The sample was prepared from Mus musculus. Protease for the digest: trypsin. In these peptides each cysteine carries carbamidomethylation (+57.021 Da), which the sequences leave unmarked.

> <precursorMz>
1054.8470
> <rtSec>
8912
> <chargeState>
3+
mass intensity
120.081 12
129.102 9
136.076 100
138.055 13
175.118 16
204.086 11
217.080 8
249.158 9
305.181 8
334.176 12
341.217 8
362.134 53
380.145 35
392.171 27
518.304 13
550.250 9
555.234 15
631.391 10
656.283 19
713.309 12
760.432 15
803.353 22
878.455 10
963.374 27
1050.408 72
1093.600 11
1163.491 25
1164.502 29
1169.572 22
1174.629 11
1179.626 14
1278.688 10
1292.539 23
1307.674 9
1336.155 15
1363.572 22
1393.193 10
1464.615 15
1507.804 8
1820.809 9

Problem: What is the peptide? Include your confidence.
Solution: DTYIGYLPLAHVLELTAEISCFTYGCR
Posterior probability: 0.99
Competing matches: none

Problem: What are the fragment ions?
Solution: 120.081: imm. F, 136.076: imm. Y, 175.118: y1, 217.080: b2, 334.176: int. YIG, 362.134: b3-18, 380.145: b3, 392.171: y3, 518.304: int. PLAHV, 550.250: b5, 555.234: y4, 631.391: int. PLAHVL, 656.283: y5, 713.309: b6, 803.353: y6, 963.374: y7, 1050.408: y8, 1163.491: y9, 1164.502: y9+i, 1292.539: y10, 1363.572: y11, 1464.615: y12

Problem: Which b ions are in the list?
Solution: b2, b3, b5 and b6.

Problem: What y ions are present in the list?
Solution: y1, y3, y4, y5, y6, y7, y8, y9, y10, y11 and y12.